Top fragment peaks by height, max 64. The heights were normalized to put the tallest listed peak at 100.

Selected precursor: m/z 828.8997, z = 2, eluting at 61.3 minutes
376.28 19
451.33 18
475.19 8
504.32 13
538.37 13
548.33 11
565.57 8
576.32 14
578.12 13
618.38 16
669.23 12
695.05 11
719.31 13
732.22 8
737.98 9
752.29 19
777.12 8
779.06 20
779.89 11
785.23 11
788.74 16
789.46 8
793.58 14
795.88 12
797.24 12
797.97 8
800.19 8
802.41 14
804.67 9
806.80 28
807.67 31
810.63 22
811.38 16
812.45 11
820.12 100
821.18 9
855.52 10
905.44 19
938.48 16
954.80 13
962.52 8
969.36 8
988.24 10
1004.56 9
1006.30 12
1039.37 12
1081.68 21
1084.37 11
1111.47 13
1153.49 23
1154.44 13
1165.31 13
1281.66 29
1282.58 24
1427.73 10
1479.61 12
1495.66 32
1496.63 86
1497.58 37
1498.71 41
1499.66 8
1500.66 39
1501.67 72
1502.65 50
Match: [+304.2071]-AQNTWGC[+45.9877]GNSLR, 99%
Mods: a TMTpro tag on the N-terminus and methylthio (MMTS) blocking on C7; Elemental formula: C62[13C]7H110N20[15N]2O21S2; Precursor error: +0.9 ppm; Explained intensity: 26%; Bonds covered: 7 of 11; Precursor neutral mass: 1655.785 Da; Order not fixed by the main ion series: G8-R12
Matched peaks: y(7) = 752.29 | y(8) = 938.48 | y(9) = 1039.37 | y(10) = 1153.49 | y(11) = 1281.66 | b(1) = 376.28 | b(2) = 504.32 | b(3) = 618.38 | b(4) = 719.31 | b(5) = 905.44 | b(6) = 962.52 | b(7) = 1111.47 | precursor-18^2+ = 820.12 | y(10) 13C = 1154.44

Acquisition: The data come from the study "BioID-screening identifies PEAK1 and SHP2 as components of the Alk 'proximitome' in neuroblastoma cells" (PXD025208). The sample under study is from Homo sapiens. Recorded for this sample: strain: neuroblastoma cell line expressing inducible ALK-BirA*; material: cells; extract: streptavidin pull-down of biotinylated proteins. The sample was digested using trypsin. Run on Orbitrap Fusion Lumos, fragmented with CID. Fragment tolerance: 0.5 m/z.